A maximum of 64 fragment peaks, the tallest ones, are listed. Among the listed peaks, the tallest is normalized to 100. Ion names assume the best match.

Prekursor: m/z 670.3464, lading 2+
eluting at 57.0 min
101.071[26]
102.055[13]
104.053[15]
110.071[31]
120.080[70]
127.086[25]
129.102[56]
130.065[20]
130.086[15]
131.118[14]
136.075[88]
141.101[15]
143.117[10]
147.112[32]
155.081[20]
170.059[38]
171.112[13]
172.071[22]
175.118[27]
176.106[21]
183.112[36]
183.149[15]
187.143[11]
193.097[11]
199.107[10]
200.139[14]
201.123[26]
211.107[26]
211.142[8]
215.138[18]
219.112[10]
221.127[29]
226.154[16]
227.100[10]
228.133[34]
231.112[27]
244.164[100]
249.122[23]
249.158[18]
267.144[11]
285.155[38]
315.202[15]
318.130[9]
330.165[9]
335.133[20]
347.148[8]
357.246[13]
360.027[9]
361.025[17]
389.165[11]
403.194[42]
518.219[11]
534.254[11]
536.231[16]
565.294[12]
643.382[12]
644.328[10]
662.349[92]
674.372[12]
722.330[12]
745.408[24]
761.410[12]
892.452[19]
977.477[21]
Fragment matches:
immonium F 120.080
y1-H2O 129.102
y1-NH3 130.086
immonium Y 136.075
y1 147.112
a2 200.139
b2-NH3 211.107
y2-H2O 226.154
b2 228.133
y2 244.164
b3-H2O 267.144
b3 285.155
internal TTD 318.130
internal TDI 330.165
internal NGY 335.133
y3 357.246
internal ATTD 389.165
y6 674.372
y7 745.408
What it could be:
1) INGYFATTDIPK 0.99
Modifications: none
Molecular formula: C62H94N14O19
Monoisotopic mass: 1338.6820 Da
Precursor error: -2.8 ppm
Intensity explained: 40%
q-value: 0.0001
Protein match: Group 1 truncated hemoglobin (NITMOv2_1993, A0A0K2GBU2)
Location: 59-70
Organism: Nitrospira moscoviensis
Observed mass: 1338.678 Da

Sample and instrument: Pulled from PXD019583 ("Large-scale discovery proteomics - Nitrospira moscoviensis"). Taxonomy: Nitrospira moscoviensis. The peptides come from proteins digested with trypsin. MS used: Q Exactive.